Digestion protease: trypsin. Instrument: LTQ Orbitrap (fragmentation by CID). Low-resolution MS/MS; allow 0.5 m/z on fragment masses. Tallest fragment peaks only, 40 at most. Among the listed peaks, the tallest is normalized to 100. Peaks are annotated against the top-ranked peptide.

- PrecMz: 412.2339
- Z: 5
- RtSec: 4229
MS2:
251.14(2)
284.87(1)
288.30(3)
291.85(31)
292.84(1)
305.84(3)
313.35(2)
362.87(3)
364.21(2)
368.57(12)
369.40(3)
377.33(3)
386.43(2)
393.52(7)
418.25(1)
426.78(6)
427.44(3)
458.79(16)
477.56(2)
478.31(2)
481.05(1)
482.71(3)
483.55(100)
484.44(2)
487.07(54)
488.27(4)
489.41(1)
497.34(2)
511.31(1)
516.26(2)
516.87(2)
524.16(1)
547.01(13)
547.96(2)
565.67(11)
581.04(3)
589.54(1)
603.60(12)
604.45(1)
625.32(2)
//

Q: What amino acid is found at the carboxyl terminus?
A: Arginine, symbol R.

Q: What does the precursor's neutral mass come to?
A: The expression (m/z − 1.00728) × 5 evaluates to 2056.133 Da.

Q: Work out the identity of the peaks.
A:
y2: 288.30
y5: 625.32
y14³⁺: 565.67
b3: 364.21
b9²⁺: 547.01
b10²⁺: 603.60
y8²⁺ or y12³⁺: 483.55

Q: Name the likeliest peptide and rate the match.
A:
- LIHFVPRDNIVQHAELR 0.99

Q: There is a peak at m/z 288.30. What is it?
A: m/z 288.30 is identified as y2, representing the last 2 residues (LR), charge 1+.